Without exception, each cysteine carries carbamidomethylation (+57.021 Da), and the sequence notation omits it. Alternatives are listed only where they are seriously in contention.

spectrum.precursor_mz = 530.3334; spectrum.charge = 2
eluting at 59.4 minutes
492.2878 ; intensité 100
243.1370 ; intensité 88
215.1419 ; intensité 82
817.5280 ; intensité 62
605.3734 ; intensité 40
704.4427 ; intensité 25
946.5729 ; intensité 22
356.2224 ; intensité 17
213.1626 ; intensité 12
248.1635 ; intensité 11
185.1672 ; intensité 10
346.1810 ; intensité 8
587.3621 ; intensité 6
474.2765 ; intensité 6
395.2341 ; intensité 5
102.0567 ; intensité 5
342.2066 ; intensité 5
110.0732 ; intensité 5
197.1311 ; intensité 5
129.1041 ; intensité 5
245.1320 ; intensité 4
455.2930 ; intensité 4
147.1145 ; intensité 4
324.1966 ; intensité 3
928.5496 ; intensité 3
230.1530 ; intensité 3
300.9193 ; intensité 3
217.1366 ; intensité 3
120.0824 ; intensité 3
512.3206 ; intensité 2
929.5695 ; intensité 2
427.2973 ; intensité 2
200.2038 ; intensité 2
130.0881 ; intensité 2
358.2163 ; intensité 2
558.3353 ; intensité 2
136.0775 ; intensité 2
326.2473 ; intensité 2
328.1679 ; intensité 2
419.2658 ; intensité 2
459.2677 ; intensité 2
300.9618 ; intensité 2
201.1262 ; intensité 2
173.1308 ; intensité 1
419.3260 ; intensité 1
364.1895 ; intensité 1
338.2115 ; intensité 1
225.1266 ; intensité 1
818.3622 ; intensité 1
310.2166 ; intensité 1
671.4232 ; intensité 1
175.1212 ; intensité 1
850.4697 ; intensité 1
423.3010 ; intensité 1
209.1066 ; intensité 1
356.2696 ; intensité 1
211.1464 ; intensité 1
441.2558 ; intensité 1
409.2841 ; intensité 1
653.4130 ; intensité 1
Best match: IELVLPFTK
Assignment confidence: 99%
Other candidates: none
Elemental formula: C52H86N10O13; Precursor mass error: +13.8 ppm; Backbone bonds with an ion: 8 of 8; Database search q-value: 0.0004; Species: Carnobacterium maltaromaticum
Assignments:
- immonium E, 102.0567
- immonium F, 120.0824
- y1-H2O, 129.1041
- y1-NH3, 130.0881
- y1, 147.1145
- internal LV-CO, 185.1672
- internal LP, 211.1464
- internal LV, 213.1626
- a2, 215.1419
- internal PF-CO, 217.1366
- b2-H2O, 225.1266
- y2-H2O, 230.1530
- b2, 243.1370
- internal PF, 245.1320
- y2, 248.1635
- internal VLP, 310.2166
- internal ELV-H2O, 324.1966
- internal LVL, 326.2473
- internal PFT-H2O, 328.1679
- b3-H2O, 338.2115
- internal ELV, 342.2066
- internal PFT, 346.1810
- b3, 356.2224
- internal LPF, 358.2163
- y3, 395.2341
- internal LVLP, 423.3010
- a4, 427.2973
- b4, 455.2930
- internal LPFT, 459.2677
- y4-H2O, 474.2765
- y4, 492.2878
- y5-H2O, 587.3621
- y5, 605.3734
- y6, 704.4427
- y7, 817.5280
- y8, 946.5729

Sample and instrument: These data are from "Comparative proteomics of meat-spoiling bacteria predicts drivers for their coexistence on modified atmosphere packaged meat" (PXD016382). The enzyme used for digestion was trypsin. Fragmentation by HCD; spectra measured on Q Exactive HF-X.